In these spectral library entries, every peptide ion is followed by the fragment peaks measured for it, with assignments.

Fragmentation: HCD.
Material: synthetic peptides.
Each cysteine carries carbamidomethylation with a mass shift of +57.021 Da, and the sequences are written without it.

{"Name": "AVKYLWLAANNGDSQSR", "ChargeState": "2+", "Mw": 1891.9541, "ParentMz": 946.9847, "peak_mz": [1019.450, 1318.615, 1132.533, 129.102, 462.270, 477.241, 1431.700, 1594.760, 575.356, 877.378, 444.262, 761.437, 861.929, 405.254, 704.408, 763.330, 532.313, 874.521, 299.207, 1301.588, 463.226, 175.119, 591.330, 649.291, 159.091, 547.357, 938.460, 419.229, 1115.514, 300.169, 143.118, 1002.431, 717.438, 691.842, 348.191, 434.275, 412.292, 171.113, 277.155, 972.486, 249.159, 775.449, 733.432, 1300.618, 197.165, 557.339, 1722.819, 740.380, 716.406, 1414.674, 371.206, 853.416, 262.149, 1318.986, 228.170, 247.144, 288.203, 718.405, 274.156, 929.449, 676.417, 136.076, 1469.642, 530.334], "RelativeIntensity": [100, 89, 78, 66, 45, 42, 42, 36, 27, 25, 14, 14, 10, 10, 10, 10, 9, 9, 9, 9, 9, 8, 8, 8, 7, 7, 7, 7, 6, 5, 5, 5, 5, 5, 5, 5, 5, 4, 4, 4, 4, 4, 4, 4, 4, 4, 4, 3, 3, 3, 3, 3, 3, 3, 3, 3, 3, 3, 3, 3, 3, 3, 3, 3], "label": ["y10", "y12", "y11", "", "b4", "y4", "y13", "y14", "b5", "y8", "b4-H2O", "b6", "y15(2+)", "", "", "y7", "", "b7", "b3", "y12-NH3", "", "y1", "internal KYLW", "y6", "W immonium", "a5", "precursor-NH3(2+)", "", "y11-NH3", "internal LW", "a2", "y10-NH3", "", "", "", "a4", "", "b2", "internal YL", "", "internal YL-CO", "", "", "y12-H2O", "", "b5-H2O", "", "", "", "y13-NH3", "internal WLA", "y15-NH3(2+)", "y2", "", "internal VK", "", "", "", "", "", "", "Y immonium", "", ""]}
Confidence: very strong

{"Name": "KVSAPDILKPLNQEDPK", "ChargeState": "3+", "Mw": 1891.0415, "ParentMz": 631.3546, "peak_mz": [244.165, 824.950, 129.102, 832.947, 940.474, 625.680, 882.481, 824.488, 697.314, 753.912, 816.440, 226.155, 598.315, 470.740, 711.403, 386.240, 1263.660, 952.581, 228.171, 1421.725, 183.150, 147.113, 647.872, 789.436, 534.788, 1068.565, 597.325, 625.352, 439.256, 326.171, 730.337, 242.186, 815.949, 211.144, 567.354, 358.245, 1520.795, 484.242, 796.492, 597.793, 807.456, 1051.583, 767.438, 210.161, 487.179, 826.425, 579.318, 315.202, 938.489, 359.193, 694.396, 369.213, 843.424, 1181.661, 466.231, 806.490, 229.118], "RelativeIntensity": [100, 86, 53, 36, 24, 17, 16, 16, 13, 12, 9, 9, 7, 7, 7, 7, 6, 6, 5, 5, 4, 4, 4, 3, 3, 3, 3, 3, 2, 2, 2, 2, 2, 2, 2, 2, 2, 2, 2, 2, 2, 1, 1, 1, 1, 1, 1, 1, 1, 1, 1, 1, 1, 1, 1, 1, 1], "label": ["y2", "b15(2+)", "y1-H2O", "y15(2+)", "y8", "precursor-NH3(3+)", "y16(2+)", "b8", "internal PLNQED", "y13(2+)", "b15-NH3(2+)", "y2-H2O", "b6", "y8(2+)", "b7", "b4", "", "b9", "b2", "", "", "y1", "y11(2+)", "y14(2+)", "y9(2+)", "y9", "", "precursor-H2O(3+)", "internal PDIL", "internal PDI", "y6", "internal LK", "b15-H2O(2+)", "b2-NH3", "internal PDILK", "a4", "", "", "a8", "", "b8-NH3", "", "b14(2+)", "b2-H2O", "internal NQED", "", "", "b3", "", "y3", "b13-NH3(2+)", "b4-NH3", "y7", "y10", "", "", "internal DI"]}
Confidence: very strong